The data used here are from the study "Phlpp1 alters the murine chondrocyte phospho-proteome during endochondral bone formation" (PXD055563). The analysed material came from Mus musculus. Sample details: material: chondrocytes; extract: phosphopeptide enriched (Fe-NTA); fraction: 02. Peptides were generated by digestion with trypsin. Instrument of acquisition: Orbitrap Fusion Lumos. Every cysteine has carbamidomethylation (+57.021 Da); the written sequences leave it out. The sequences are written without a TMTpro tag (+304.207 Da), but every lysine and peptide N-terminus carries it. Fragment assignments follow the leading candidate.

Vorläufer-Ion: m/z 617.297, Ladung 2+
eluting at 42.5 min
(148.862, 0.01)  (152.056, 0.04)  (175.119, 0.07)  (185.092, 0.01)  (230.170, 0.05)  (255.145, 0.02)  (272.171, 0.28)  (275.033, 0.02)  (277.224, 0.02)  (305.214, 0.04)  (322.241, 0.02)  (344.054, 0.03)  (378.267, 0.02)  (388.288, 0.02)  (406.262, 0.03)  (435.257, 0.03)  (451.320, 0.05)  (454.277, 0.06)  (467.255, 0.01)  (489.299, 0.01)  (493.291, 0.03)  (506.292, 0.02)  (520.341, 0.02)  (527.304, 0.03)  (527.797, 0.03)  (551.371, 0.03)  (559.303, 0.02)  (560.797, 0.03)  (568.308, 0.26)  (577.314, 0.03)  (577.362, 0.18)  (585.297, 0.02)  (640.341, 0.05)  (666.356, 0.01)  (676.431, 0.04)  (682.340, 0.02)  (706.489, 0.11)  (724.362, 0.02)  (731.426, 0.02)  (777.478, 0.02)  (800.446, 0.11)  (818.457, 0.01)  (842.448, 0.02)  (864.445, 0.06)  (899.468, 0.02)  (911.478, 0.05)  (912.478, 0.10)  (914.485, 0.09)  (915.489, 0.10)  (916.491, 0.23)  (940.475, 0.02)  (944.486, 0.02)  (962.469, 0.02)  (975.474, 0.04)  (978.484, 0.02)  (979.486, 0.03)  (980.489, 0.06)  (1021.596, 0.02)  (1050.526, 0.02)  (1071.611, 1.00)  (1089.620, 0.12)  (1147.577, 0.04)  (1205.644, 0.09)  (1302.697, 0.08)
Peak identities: y1 = 175.12, y2-NH3 = 255.15, y2 = 272.17, tag ion = 305.21, a1 = 378.27, b1 = 406.26, y4-H3PO4 = 454.28, b2-CH4SO = 489.30, precursor-H3PO4²⁺ = 568.31, precursor-CH4SO²⁺ = 585.30, b3 = 682.34, b4-CH4SO = 731.43, b5-H3PO4 = 864.45
Candidates, best first: {"TM[Oxidation]ELS[Phospho]PR": "almost certain"}
Elemental formula: C42[13C]7H86N11[15N]2O19PS
Share of listed intensity explained: 21%
Cleavages seen: 4 of 6
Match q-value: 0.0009